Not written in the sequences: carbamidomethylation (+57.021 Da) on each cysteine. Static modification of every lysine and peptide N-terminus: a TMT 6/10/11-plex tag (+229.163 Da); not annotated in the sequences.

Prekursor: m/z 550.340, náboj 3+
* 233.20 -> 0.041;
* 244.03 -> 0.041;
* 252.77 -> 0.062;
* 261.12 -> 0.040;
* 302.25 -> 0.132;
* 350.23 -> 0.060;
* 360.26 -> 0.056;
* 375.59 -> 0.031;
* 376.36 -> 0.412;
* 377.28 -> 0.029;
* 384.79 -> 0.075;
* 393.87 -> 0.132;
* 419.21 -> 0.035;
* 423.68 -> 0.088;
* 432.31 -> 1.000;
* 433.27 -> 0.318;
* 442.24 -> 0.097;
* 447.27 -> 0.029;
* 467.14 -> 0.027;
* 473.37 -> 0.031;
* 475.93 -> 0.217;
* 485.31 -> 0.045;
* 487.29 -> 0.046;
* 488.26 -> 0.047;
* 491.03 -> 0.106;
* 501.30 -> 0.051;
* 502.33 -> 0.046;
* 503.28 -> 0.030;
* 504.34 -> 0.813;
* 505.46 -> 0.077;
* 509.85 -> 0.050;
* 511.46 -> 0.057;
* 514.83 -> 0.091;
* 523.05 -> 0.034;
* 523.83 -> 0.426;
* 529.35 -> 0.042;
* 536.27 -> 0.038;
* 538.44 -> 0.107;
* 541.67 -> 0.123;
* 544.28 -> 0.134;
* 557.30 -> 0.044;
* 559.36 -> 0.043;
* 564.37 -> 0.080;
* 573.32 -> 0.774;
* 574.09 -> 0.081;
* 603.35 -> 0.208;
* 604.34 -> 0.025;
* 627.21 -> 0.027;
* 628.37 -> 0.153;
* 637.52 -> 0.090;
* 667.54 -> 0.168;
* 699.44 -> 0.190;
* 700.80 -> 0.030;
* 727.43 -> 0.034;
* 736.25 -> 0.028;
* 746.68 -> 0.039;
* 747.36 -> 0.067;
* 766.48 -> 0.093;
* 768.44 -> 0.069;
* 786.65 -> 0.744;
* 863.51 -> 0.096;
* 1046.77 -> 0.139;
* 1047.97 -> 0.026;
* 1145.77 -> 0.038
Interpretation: ISVVASPYVQK (99%)
Modifications: only the fixed ones | Bond coverage: 8 of 10 | Protein match: Uncharacterized protein (PAPYR_289, A0ABQ8UVY1) | Observed mass: 1647.998 Da | Order not fixed by the main ion series: I1-V3
Ion assignments:
* 233.20 -> 0.041 = ?;
* 244.03 -> 0.041 = ?;
* 252.77 -> 0.062 = y2++;
* 261.12 -> 0.040 = ?;
* 302.25 -> 0.132 = y3++;
* 350.23 -> 0.060 = b5++;
* 360.26 -> 0.056 = ?;
* 375.59 -> 0.031 = ?;
* 376.36 -> 0.412 = y1;
* 377.28 -> 0.029 = y1 13C;
* 384.79 -> 0.075 = ?;
* 393.87 -> 0.132 = b6++;
* 419.21 -> 0.035 = ?;
* 423.68 -> 0.088 = ?;
* 432.31 -> 1.000 = y5++;
* 433.27 -> 0.318 = ?;
* 442.24 -> 0.097 = b7++;
* 447.27 -> 0.029 = ?;
* 467.14 -> 0.027 = ?;
* 473.37 -> 0.031 = ?;
* 475.93 -> 0.217 = y6++;
* 485.31 -> 0.045 = ?;
* 487.29 -> 0.046 = y2-NH3;
* 488.26 -> 0.047 = ?;
* 491.03 -> 0.106 = ?;
* 501.30 -> 0.051 = a3;
* 502.33 -> 0.046 = ?;
* 503.28 -> 0.030 = ?;
* 504.34 -> 0.813 = y2;
* 505.46 -> 0.077 = y2 13C;
* 509.85 -> 0.050 = ?;
* 511.46 -> 0.057 = ?;
* 514.83 -> 0.091 = b8-H2O++;
* 523.05 -> 0.034 = ?;
* 523.83 -> 0.426 = b8++;
* 529.35 -> 0.042 = b3;
* 536.27 -> 0.038 = ?;
* 538.44 -> 0.107 = ?;
* 541.67 -> 0.123 = ?;
* 544.28 -> 0.134 = ?;
* 557.30 -> 0.044 = ?;
* 559.36 -> 0.043 = ?;
* 564.37 -> 0.080 = b9-H2O++;
* 573.32 -> 0.774 = b9++;
* 574.09 -> 0.081 = ?;
* 603.35 -> 0.208 = y3;
* 604.34 -> 0.025 = y3 13C;
* 627.21 -> 0.027 = ?;
* 628.37 -> 0.153 = b4;
* 637.52 -> 0.090 = b10++;
* 667.54 -> 0.168 = ?;
* 699.44 -> 0.190 = b5;
* 700.80 -> 0.030 = ?;
* 727.43 -> 0.034 = ?;
* 736.25 -> 0.028 = ?;
* 746.68 -> 0.039 = ?;
* 747.36 -> 0.067 = ?;
* 766.48 -> 0.093 = y4;
* 768.44 -> 0.069 = b6-H2O;
* 786.65 -> 0.744 = b6;
* 863.51 -> 0.096 = y5;
* 1046.77 -> 0.139 = b8;
* 1047.97 -> 0.026 = b8 13C;
* 1145.77 -> 0.038 = b9

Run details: This one is from Paratrimastix pyriformis. Sample conditions: material: cells; tmt channels: differential centrifugation subcellular fractions (LOPIT). Protein cleavage by trypsin. How were the spectra acquired? On Orbitrap Fusion, using CID. Fragment tolerance: 0.5 m/z.